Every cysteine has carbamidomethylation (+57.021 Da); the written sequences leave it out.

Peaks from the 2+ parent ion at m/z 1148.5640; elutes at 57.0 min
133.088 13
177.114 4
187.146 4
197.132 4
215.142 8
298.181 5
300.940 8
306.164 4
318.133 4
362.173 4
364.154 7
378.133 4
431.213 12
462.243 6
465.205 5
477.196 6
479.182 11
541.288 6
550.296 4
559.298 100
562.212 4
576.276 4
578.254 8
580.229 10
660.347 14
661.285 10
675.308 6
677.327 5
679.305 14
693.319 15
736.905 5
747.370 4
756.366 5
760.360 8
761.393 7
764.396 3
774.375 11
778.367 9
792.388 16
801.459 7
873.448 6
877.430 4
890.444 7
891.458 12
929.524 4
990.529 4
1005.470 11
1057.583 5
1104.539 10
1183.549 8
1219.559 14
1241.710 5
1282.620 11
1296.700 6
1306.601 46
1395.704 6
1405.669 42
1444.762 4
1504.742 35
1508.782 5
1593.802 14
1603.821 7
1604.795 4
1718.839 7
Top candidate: ITTDFDVVVSDVDETTPPSMK - very high
Modifications: none
Monoisotopic mass: 2295.0828 Da
Precursor error: +13.3 ppm
Explained intensity: 67%
Cleavages seen: 14 of 20
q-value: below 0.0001
From protein: dTTP/UTP pyrophosphatase (CKN69_12430, A0A2R8A1K6)
Location: 19-39
Organism: Carnobacterium divergens
Precursor neutral mass: 2295.113 Da
Ions assigned: 462.243 -> y4, 559.298 -> y5, 660.347 -> y6, 761.393 -> y7, 890.444 -> y8, 1005.470 -> y9, 1104.539 -> y10, 1219.559 -> y11, 1306.601 -> y12, 1405.669 -> y13, 1504.742 -> y14, 1603.821 -> y15, 1718.839 -> y16, 215.142 -> b2, 693.319 -> b6, 792.388 -> b7, 891.458 -> b8, 990.529 -> b9, 541.288 -> y5-H2O, 197.132 -> b2-H2O, 298.181 -> b3-H2O, 675.308 -> b6-H2O, 774.375 -> b7-H2O, 873.448 -> b8-H2O, 187.146 -> a2, 764.396 -> a7, 318.133 -> int. TTD, 362.173 -> int. FDV, 364.154 -> int. TDF, 378.133 -> int. DFD, 465.205 -> int. TTDF, 479.182 -> int. TDFD

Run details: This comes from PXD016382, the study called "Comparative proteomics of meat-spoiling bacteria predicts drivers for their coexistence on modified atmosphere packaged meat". Sample conditions: material: bacterial cells; medium: meat simulation medium; time: exponential growth phase. Protein cleavage by trypsin. Measured on Q Exactive HF-X (HCD).